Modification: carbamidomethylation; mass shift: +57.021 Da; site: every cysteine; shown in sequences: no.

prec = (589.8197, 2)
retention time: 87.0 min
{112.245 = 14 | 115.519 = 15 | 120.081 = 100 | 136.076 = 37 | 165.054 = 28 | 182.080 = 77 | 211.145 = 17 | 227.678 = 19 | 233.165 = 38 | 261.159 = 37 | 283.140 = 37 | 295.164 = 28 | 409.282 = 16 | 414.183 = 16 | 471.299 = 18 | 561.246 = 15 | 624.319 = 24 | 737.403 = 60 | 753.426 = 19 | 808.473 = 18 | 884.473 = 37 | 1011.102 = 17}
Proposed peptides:
- GPQMPLIFLY (very strong)
Mods: none | Monoisotopic mass: 1177.6206 Da | Explained intensity: 77% | Cleavages seen: 6 of 9 | Protein: Protein transport protein Sec23A (SEC23A, Q15436) | Location: 124-133 | Taxon: Homo sapiens | Neutral mass: 1177.625 Da | Specificity: one end was not made by the enzyme | Order not fixed by the main ion series: G1-Q3, P5-L6
What each peak is: {"120.081": "Imm-F", "182.080": "y1", "737.403": "b7", "233.165": "int IF-CO", "136.076": "Imm-Y", "283.140": "b3", "261.159": "int IF", "884.473": "b8", "295.164": "y2", "624.319": "b6", "471.299": "int PLIF", "211.145": "int PL", "414.183": "b4"}

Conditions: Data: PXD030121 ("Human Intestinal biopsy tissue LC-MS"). The sample analysed here came from Homo sapiens. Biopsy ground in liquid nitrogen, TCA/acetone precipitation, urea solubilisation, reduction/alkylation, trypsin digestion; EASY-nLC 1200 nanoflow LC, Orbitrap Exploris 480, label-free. Sample details: material: colon biopsy tissue; clinical group: severe ulcerative colitis; treatment: none (no infliximab history). The proteins underwent trypsin digestion. Run on Orbitrap Exploris 480, fragmented with HCD.